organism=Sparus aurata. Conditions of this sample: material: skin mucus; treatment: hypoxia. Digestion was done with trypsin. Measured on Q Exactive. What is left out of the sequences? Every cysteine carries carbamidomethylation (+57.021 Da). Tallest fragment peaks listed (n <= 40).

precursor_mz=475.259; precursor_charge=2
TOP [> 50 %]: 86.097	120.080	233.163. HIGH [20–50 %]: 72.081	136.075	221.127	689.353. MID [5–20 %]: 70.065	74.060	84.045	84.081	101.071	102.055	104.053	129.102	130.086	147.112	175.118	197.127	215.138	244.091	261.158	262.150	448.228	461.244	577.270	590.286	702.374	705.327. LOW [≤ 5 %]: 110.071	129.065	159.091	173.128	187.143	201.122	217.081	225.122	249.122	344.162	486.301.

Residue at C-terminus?
That is arginine (R).

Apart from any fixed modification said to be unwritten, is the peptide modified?
No, nothing to report.

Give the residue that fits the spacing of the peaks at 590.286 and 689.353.
For a gap of 99.067, the match is valine (V), with residue mass 99.068.

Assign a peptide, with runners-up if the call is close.
FIVENATR
Posterior probability: 99%

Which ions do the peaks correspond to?
V immonium 72.08; T immonium 74.06; E-H2O immonium 84.05; L/I immonium 86.10; E immonium 102.06; F immonium 120.08; y1 175.12; a2 233.16; internal EN 244.09; b2 261.16; y4 461.24; y5 590.29; y6 689.35

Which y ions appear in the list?
y1, y4, y5 and y6.

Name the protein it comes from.
Calpain-2 catalytic subunit (LOC115597147, A0A671YMV5), residues 87 to 94.